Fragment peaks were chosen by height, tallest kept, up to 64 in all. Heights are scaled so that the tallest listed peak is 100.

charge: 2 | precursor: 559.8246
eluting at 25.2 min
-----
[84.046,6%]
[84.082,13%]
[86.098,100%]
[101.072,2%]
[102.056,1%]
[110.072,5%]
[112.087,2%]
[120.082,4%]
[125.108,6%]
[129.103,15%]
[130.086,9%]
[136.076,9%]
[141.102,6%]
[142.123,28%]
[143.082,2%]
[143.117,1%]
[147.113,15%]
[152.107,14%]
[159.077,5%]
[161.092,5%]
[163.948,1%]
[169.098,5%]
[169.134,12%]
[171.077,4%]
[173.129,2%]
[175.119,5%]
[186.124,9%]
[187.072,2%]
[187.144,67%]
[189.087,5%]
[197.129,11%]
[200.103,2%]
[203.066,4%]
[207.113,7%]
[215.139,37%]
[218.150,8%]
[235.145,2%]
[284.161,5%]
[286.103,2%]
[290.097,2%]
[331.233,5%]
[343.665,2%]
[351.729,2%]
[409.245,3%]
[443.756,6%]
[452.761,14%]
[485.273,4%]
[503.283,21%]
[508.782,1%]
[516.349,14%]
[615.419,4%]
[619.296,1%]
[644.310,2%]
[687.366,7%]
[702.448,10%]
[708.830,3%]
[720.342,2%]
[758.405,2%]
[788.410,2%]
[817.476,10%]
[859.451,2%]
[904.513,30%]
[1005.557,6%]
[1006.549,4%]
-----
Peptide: LTSDSVK[Carbamidomethyl]LAK
Certainty: strong
Mods: carbamidomethylation on K7
Elemental formula: C48H87N13O17
Error: +0.3 ppm
Bonds covered: 9 of 9
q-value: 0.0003
Protein: Pyruvate carboxylase, mitochondrial (PC, P11498)
Organism: Homo sapiens
Order not fixed by the main ion series: none
Peaks accounted for:
- y1, 147.113
- y2, 218.150
- y3, 331.233
- y4, 516.349
- y5, 615.419
- y6, 702.448
- y6^2, 351.729
- y7, 817.476
- y7^2, 409.245
- y8, 904.513
- y8^2, 452.761
- y9, 1005.557
- y9^2, 503.283
- b2, 215.139
- b7, 788.410
- y1-H2O, 129.103
- y1-NH3, 130.086
- y8-H2O^2, 443.756
- b2-H2O, 197.129
- b3-H2O, 284.161
- a2, 187.144
- internal TS-CO, 161.092
- internal TS-H2O, 171.077
- internal TS, 189.087
- internal SD, 203.066
- internal SDS, 290.097
- K-NH3 immonium, 84.082
- L/I immonium, 86.098

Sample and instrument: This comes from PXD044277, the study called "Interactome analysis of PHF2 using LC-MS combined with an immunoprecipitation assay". The biological source of the sample is Homo sapiens. Experimental condition: strain: HepG2; material: cells; genotype: overexpression of Flag/SBP-tagged PHF2; extract: streptavidin affinity pull-down; treatment: bait: Flag/SBP-PHF2. The peptides result from digestion with trypsin. The spectra come from Q Exactive, and fragmentation was by HCD.